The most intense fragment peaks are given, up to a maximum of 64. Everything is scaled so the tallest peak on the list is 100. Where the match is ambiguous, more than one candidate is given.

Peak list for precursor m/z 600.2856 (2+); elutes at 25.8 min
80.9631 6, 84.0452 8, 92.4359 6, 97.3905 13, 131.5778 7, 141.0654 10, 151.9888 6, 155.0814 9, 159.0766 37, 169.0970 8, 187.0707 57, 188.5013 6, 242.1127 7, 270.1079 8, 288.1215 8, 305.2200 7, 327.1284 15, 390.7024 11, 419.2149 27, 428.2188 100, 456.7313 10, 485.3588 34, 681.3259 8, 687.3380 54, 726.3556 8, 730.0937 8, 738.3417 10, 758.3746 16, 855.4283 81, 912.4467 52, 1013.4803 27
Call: GETGPQ[Deamidated]GPRGDK (45%)
Fragment ions:
y8(2+): 428.2188
y8: 855.4283
b2: 187.0707
y9: 912.4467
a2: 159.0766
y8-18(2+): 419.2149
y7: 758.3746
b4-18: 327.1284
y9(2+): 456.7313
int GP: 155.0814
b3-18: 270.1079
Imm-E-18: 84.0452
b3: 288.1215

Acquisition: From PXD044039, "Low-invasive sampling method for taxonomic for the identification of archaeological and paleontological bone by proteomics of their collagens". Sample conditions: material: bone. The proteins had been digested by trypsin. The spectra were recorded on Q Exactive Plus.